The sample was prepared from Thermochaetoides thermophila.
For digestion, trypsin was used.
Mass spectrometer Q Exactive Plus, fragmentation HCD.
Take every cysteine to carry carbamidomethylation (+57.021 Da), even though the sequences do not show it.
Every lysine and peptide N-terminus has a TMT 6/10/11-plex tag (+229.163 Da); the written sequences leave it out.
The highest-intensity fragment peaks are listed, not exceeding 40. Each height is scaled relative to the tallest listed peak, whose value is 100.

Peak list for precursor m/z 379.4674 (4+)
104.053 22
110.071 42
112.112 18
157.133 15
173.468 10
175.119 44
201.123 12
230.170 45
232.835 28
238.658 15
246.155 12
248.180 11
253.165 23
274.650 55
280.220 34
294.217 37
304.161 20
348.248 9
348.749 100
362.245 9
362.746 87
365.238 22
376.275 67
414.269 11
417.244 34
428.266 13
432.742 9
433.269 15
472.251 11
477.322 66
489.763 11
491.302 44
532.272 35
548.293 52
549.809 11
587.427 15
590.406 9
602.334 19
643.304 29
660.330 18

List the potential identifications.
KHMQDLER (0.99)

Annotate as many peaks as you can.
104.053: M immonium, 110.071: H immonium, 175.119: y1+, 230.170: tag ion, 294.217: b1++, 304.161: y2+, 362.746: b2++, 417.244: y3+, 428.266: b3++, 532.272: y4+, 549.809: b5++, 587.427: b1+, 643.304: y5-NH3+, 660.330: y5+